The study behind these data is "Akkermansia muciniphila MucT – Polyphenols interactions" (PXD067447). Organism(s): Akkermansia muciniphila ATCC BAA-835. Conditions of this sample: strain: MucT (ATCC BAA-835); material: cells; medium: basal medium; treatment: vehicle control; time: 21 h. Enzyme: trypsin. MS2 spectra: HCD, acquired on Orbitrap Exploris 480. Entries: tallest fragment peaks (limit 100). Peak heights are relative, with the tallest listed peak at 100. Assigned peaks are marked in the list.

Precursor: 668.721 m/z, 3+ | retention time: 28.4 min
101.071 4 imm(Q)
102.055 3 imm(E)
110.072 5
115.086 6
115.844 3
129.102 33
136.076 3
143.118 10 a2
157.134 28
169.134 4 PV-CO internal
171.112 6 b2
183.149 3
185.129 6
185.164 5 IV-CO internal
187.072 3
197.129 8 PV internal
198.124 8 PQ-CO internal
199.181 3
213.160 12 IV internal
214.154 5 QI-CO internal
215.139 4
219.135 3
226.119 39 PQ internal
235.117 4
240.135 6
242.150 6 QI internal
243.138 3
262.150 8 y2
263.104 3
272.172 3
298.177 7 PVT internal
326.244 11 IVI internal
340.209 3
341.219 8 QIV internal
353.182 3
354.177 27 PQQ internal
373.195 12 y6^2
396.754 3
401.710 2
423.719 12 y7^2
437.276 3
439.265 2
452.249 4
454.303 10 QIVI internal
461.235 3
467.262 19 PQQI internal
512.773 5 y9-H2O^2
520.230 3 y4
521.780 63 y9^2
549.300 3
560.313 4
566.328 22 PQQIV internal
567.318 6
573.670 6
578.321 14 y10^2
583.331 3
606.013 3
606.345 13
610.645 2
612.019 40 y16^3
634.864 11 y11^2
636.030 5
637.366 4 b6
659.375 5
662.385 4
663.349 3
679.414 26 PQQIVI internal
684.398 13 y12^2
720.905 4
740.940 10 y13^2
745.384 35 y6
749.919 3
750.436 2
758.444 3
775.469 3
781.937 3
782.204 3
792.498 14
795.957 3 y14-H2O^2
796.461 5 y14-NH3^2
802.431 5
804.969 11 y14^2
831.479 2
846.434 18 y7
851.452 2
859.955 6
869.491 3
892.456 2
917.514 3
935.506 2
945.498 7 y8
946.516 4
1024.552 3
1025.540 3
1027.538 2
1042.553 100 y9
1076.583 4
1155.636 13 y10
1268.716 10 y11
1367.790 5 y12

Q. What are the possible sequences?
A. VAPQQIVIIPVTPKEESR (0.99)